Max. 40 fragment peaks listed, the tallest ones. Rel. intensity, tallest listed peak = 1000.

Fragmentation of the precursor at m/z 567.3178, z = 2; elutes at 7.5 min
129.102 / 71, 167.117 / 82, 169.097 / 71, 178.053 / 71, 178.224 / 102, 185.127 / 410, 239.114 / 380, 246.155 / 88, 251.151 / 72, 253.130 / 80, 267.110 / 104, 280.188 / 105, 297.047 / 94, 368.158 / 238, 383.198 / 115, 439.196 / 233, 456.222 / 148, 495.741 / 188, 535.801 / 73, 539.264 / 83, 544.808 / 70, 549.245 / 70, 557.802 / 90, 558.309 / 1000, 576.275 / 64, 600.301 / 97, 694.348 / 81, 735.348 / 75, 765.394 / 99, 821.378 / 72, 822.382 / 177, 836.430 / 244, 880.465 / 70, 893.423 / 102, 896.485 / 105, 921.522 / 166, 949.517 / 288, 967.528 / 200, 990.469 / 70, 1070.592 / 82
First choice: R(+10.01)AQAEQAALR(+10.01) (0.99)
Modifications: a heavy SILAC label on R1 and a heavy SILAC label on R10
Formula: C33[13C]12H80N10[15N]8O15
Calculated monoisotopic mass: 1132.6216 Da
Precursor error: -0.5 ppm
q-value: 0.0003
Protein: Plectin (PLEC, Q15149)
Organism: Homo sapiens
Precursor neutral mass: 1132.621 Da
Residues whose order the peaks leave open: Q3-Q6
Fragment assignments:
m/z 167.117: y1-H2O
m/z 185.127: y1
m/z 383.198: b7++
m/z 558.309: p-H2O++
m/z 694.348: b6
m/z 765.394: b7
m/z 836.430: b8
m/z 896.485: y8
m/z 921.522: a9
m/z 949.517: b9
m/z 967.528: y9

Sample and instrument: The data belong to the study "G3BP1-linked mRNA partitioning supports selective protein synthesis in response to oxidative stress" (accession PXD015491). Organism(s): Homo sapiens. Recorded for this sample: strain: PC-3; material: cells; extract: streptavidin pull-down of APEX-biotinylated proteins; silac mix: light empty-vector APEX control and heavy APEX-G3BP1. Digestion of the proteins employed trypsin. Instrument and fragmentation method: Orbitrap Fusion Lumos, HCD.